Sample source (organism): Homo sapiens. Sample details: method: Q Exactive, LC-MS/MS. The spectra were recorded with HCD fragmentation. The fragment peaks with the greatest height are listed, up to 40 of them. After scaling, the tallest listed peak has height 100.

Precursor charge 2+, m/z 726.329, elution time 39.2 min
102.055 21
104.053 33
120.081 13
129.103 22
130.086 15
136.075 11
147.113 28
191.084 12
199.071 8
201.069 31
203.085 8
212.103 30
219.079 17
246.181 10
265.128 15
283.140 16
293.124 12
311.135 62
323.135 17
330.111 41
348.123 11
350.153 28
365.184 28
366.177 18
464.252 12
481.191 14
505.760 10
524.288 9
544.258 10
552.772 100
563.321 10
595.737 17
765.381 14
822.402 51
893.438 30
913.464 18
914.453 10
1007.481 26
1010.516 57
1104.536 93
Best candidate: MSEPNAGSDVVSMK - secure
Modified residues: none | Chemical formula: C58H98N16O23S2 | Intensity explained: 66% | Observed mass: 1450.643 Da | Stretches of unproven order: M1-S2, S8-D9, S12-M13
Peak labels: 147.113 y1; 365.184 y3; 464.252 y4; 563.321 y5; 765.381 y7; 822.402 y8; 893.438 y9; 1007.481 y10; 1104.536 y11; 552.772 y11++; 219.079 b2; 348.123 b3; 129.103 y1-H2O; 130.086 y1-NH3; 544.258 y11-NH3++; 201.069 b2-H2O; 330.111 b3-H2O; 191.084 a2; 212.103 internal PN; 283.140 internal PNA; 102.055 immonium E; 104.053 immonium M